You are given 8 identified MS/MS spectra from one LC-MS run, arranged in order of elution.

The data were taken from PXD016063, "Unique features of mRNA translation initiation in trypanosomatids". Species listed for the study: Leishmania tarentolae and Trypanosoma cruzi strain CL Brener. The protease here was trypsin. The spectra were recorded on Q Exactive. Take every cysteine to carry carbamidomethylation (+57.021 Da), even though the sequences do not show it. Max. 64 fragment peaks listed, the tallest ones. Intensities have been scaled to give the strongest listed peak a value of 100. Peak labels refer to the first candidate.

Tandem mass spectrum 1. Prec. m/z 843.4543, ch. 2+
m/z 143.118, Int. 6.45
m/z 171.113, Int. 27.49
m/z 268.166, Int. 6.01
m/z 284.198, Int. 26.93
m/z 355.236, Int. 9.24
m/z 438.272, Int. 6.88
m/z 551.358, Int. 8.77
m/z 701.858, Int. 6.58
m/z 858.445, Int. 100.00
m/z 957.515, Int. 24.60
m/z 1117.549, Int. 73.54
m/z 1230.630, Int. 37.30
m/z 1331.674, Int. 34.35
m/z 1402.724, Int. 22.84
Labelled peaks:
y7+	858.445
y8+ +V	957.515
y9+ +C	1117.549
y10+ +L	1230.630
y11+ +T	1331.674
y12+ +A	1402.724
y12++	701.858
b2+ +AV	171.113
b3+ +L	284.198
b4+ +A	355.236
b5-H2O+	438.272
b6-H2O+	551.358
a2+	143.118
Best match: AVLATLCVPNTNKER
Match probability: 0.99
Formula: C71H124N22O23S | Precursor mass error: +0.6 ppm | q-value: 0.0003 | Residues the ladder does not order: A1-V2, P9-R15

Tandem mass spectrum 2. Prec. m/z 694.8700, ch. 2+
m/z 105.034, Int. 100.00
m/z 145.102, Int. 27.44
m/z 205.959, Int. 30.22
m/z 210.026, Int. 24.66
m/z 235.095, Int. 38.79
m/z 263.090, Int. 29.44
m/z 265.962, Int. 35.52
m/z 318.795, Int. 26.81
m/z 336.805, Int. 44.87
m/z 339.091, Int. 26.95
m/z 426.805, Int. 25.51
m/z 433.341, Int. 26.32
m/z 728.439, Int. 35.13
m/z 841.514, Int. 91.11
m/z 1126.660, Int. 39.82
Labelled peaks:
y7+	728.439
y8+ +L	841.514
y11+ +EGV	1126.660
b2+ +MM	263.090
a2+	235.095
Best match: MMEGVLGEKGPLK
Match probability: 0.90
Formula: C60H105N15O18S2 | Precursor mass error: +3.7 ppm | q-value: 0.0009 | Residues the ladder does not order: E3-V5, G7-K13

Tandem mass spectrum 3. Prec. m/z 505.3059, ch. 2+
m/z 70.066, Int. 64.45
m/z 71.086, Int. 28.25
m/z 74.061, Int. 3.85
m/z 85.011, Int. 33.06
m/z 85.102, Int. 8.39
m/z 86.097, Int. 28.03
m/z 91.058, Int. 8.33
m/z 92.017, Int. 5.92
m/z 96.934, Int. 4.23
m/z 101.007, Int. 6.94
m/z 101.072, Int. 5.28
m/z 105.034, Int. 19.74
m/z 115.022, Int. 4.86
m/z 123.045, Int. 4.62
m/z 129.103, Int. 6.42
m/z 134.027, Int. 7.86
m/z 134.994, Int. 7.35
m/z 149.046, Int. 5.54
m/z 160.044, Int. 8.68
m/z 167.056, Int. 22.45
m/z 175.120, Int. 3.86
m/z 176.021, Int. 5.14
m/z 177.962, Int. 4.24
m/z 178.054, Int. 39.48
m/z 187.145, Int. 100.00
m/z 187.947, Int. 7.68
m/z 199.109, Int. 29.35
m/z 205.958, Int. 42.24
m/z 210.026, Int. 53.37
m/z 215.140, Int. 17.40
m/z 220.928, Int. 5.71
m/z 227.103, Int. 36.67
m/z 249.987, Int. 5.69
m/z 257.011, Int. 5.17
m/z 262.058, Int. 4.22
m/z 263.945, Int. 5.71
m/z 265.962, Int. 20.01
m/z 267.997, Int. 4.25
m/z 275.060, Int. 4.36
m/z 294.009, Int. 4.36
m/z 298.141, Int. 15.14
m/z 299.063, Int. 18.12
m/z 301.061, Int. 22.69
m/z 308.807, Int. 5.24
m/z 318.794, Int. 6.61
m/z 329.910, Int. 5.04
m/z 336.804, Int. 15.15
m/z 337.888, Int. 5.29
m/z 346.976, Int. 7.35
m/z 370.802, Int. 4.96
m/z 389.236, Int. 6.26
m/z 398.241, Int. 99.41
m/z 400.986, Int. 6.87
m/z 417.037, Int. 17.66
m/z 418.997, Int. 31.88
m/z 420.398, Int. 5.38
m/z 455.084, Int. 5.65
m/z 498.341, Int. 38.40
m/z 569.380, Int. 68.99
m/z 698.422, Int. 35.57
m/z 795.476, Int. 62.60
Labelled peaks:
y1+ +R	175.120
y4+ +PLI	498.341
y5+ +A	569.380
y6+ +E	698.422
y7+ +P	795.476
y7++	398.241
b2+ +TL	215.140
y7-H2O++	389.236
a1+	74.061
a2+	187.145
int(PE-CO)	199.109
int(PE)	227.103
int(PEA)	298.141
imm. P	70.066
imm. L/I	86.097
Best match: TLPEAPLIR
Match probability: 0.99
Formula: C46H80N12O13 | Precursor mass error: +0.5 ppm | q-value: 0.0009 | Protein's organism: Trypanosoma cruzi | Residues the ladder does not order: T1-L2, P6-I8

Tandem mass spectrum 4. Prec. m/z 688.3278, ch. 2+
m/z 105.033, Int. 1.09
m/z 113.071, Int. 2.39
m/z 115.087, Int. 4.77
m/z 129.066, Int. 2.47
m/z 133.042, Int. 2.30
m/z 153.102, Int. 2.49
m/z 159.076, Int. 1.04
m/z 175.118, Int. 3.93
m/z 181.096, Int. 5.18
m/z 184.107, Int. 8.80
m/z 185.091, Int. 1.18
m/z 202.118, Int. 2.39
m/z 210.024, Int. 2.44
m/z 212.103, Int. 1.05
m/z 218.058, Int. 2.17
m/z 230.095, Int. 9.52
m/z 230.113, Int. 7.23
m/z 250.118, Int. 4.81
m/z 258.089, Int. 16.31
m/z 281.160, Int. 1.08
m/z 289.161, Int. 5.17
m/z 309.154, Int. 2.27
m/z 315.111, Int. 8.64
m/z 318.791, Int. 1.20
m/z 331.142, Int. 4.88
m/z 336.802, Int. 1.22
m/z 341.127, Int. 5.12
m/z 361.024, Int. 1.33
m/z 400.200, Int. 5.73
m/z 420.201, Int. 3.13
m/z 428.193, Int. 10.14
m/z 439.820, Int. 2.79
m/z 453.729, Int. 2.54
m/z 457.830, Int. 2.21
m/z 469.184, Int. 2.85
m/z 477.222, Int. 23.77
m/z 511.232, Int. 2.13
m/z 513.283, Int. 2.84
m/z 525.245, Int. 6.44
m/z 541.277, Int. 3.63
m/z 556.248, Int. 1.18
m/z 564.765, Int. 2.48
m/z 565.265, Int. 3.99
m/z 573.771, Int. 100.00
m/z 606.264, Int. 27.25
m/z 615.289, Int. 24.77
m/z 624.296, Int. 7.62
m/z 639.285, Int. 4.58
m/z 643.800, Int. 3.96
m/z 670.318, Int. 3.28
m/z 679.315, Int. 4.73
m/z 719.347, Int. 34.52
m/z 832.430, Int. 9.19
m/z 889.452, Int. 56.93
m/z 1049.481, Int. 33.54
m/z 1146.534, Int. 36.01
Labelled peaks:
y1+ +R	175.118
y2+ +N	289.161
y3+ +M	420.201
y4+ +G	477.222
y5+ +E	606.264
y6+ +L	719.347
y7+ +L	832.430
y8+ +G	889.452
y9+ +C	1049.481
y9++	525.245
y10+ +P	1146.534
y10++	573.771
y11++ +T	624.296
b2+ +AG	129.066
b3+ +T	230.113
y10-H2O++	564.765
y11-H2O++	615.289
y12-H2O++	643.800
b3-H2O+	212.103
b4-H2O+	309.154
b5-H2O+	469.184
b7-H2O+	639.285
a3+	202.118
p-H2O++	679.315
int(GT)	159.076
int(CG)	218.058
int(PC-CO)	230.095
int(PC)	258.089
int(PCG)	315.111
int(CGL)	331.142
int(PCGL)	428.193
int(PCGLL)	541.277
int(PCGLLE)	670.318
imm. C(cam)	133.042
Best match: AGTPCGLLEGMNR
Match probability: 0.99
Formula: C55H94N18O19S2 | Precursor mass error: +1.9 ppm | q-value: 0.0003 | Protein's organism: Trypanosoma cruzi | Residues the ladder does not order: A1-G2

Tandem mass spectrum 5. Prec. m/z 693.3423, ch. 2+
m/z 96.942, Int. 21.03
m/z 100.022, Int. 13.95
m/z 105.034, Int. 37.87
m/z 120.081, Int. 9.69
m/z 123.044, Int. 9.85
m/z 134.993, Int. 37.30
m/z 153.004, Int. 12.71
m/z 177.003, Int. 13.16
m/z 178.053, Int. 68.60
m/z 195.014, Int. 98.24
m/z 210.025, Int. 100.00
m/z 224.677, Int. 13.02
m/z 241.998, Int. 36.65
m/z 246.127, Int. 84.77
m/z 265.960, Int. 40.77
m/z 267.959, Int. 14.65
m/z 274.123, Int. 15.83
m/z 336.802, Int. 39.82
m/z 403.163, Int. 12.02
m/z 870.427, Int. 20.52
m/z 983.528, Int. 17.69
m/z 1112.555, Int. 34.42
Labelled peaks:
y7+	870.427
y8+ +L	983.528
y9+ +E	1112.555
b2+ +CI	274.123
b3+ +E	403.163
a2+	246.127
Best match: CIELMTTYNLK
Match probability: 0.90
Formula: C60H100N14O19S2 | Precursor mass error: -2.2 ppm | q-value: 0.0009 | Residues the ladder does not order: C1-I2, M5-K11

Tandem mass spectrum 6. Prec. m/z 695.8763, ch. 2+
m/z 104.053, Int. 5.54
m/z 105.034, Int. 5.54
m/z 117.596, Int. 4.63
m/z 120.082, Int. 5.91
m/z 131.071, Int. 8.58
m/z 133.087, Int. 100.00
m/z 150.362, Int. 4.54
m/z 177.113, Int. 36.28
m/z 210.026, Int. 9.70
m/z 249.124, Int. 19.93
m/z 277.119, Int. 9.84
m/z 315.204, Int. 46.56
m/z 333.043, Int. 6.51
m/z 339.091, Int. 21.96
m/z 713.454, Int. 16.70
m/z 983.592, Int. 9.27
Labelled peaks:
y3+ +PAK	315.204
y7+	713.454
y10+ +GNV	983.592
b2+ +EF	277.119
a2+	249.124
imm. M	104.053
imm. F	120.082
Best match: EFMGNVLSVVPAK
Match probability: 0.90
Formula: C63H103N15O18S | Precursor mass error: +3.9 ppm | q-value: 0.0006 | Residues the ladder does not order: E1-F2, G4-V6, L7-V10, P11-K13

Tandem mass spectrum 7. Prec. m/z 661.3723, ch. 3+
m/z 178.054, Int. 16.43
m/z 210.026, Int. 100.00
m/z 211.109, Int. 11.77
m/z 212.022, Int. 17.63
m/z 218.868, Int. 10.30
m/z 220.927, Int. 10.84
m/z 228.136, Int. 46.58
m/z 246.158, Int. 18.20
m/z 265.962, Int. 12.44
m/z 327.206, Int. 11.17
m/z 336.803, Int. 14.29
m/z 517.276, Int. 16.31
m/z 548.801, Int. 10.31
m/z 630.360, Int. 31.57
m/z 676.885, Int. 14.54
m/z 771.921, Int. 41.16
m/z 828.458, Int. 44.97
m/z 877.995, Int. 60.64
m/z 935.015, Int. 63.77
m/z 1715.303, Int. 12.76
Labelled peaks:
y2+ +AR	246.158
y5+ +AAE	517.276
y6+ +I	630.360
y13++	771.921
y14++ +I	828.458
y15++ +V	877.995
y16++ +N	935.015
b2+ +IN	228.136
b3+ +V	327.206
b11++	676.885
b2-NH3+	211.109
Best match: INVIQEREEKLIAAEAR
Match probability: 0.90
Formula: C85H148N26O28 | Precursor mass error: -0.3 ppm | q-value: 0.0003 | Protein's organism: Trypanosoma cruzi | Residues the ladder does not order: Q5-L11, A13-E15, A16-R17

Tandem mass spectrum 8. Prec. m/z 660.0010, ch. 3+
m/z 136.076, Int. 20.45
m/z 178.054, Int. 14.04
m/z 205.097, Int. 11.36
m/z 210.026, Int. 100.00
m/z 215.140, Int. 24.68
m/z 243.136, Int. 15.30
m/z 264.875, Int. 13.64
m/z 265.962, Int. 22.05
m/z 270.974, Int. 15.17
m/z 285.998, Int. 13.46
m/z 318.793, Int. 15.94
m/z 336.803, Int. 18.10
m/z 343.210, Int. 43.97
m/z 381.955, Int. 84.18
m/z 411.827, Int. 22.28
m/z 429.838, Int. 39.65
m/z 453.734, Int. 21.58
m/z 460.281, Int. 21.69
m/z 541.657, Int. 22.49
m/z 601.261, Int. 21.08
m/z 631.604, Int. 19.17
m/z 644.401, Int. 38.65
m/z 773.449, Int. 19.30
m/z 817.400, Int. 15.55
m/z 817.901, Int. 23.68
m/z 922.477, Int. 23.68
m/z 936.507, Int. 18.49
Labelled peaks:
y4+	460.281
y6+ +AI	644.401
y7+ +E	773.449
y8+ +Y	936.507
b6+	601.261
imm. Y	136.076
Best match: QNESAAVVENYEAILAEK
Match probability: 0.90
Formula: C85H136N22O32 | Precursor mass error: +6.1 ppm | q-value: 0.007 | Protein's organism: Trypanosoma cruzi | Residues the ladder does not order: Q1-A6, V7-N10, A13-I14, L15-K18